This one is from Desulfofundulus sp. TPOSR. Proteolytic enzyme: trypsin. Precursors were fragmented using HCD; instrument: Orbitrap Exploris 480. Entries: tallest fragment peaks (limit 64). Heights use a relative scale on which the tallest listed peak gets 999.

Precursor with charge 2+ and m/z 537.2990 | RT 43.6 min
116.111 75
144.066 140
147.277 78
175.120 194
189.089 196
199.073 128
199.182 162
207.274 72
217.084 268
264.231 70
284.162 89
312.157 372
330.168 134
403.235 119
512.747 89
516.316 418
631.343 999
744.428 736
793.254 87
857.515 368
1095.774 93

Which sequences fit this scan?
DTLLDILDR (confidence 99%)

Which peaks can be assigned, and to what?
y1+ (175.120), y3+ (403.235), y4+ (516.316), y5+ (631.343), y6+ (744.428), y7+ (857.515), b2+ (217.084), b3+ (330.168), b2-H2O+ (199.073), b3-H2O+ (312.157), a2+ (189.089)

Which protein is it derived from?
ABC transporter ATP-binding protein (SAMN02745219_03426, A0A1M6MGD6, Desulfofundulus thermosubterraneus), residues 175 to 183.

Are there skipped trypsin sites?
Zero missed sites.